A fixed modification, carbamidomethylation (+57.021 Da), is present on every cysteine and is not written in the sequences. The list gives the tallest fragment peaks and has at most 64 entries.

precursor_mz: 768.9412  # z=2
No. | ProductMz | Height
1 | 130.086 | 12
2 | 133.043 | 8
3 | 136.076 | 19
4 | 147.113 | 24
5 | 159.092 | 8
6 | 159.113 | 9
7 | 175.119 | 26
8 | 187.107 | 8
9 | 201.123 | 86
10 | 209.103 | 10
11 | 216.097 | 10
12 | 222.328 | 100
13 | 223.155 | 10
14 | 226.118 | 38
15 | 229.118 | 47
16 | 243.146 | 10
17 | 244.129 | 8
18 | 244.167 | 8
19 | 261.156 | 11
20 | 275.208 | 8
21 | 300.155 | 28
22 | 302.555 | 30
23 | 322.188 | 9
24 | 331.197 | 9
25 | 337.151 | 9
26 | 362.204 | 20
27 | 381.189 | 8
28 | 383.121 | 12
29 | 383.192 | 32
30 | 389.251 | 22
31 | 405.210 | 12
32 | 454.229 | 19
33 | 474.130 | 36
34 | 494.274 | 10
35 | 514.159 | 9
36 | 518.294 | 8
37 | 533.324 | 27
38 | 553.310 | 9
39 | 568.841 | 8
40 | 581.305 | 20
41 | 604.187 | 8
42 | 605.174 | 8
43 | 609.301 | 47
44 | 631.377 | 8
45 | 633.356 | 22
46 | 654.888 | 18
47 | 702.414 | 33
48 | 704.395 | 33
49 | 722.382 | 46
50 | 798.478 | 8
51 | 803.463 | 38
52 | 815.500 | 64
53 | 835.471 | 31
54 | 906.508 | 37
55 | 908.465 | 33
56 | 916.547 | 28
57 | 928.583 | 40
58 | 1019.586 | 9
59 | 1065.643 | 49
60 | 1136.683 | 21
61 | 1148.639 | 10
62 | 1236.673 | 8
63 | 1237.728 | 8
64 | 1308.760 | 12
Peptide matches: {"DIATAHILALENKK": "confident, 99%"}
Monoisotopic mass: 1535.8671 Da
Precursor mass error: +0.5 ppm
Explained intensity: 61%
Backbone bonds with an ion: 12 of 13
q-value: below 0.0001
Precursor neutral mass: 1535.868 Da
Stretches of unproven order: D1-I2
Interpreted peaks:
130.086: y(1)-NH3
147.113: y(1)
201.123: a(2)
209.103: int AH
226.118: int ATA-H2O
229.118: b(2)
243.146: int NK
244.129: int ATA
275.208: y(2)
300.155: b(3)
322.188: int AHI
381.189: int ATAH
383.192: b(4)-H2O
389.251: y(3)
454.229: b(5)-H2O
518.294: y(4)
533.324: y(9)(2+)
568.841: y(10)(2+)
581.305: a(6)
609.301: b(6)
631.377: y(5)
654.888: y(12)(2+)
702.414: y(6)
722.382: b(7)
798.478: y(7)-NH3
815.500: y(7)
835.471: b(8)
906.508: b(9)
928.583: y(8)
1019.586: b(10)
1065.643: y(9)
1136.683: y(10)
1148.639: b(11)
1237.728: y(11)
1308.760: y(12)

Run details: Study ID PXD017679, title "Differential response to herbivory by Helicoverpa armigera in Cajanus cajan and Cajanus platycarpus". Species: Cajanus cajan. Digest: trypsin. For these measurements the instrument was Q Exactive HF.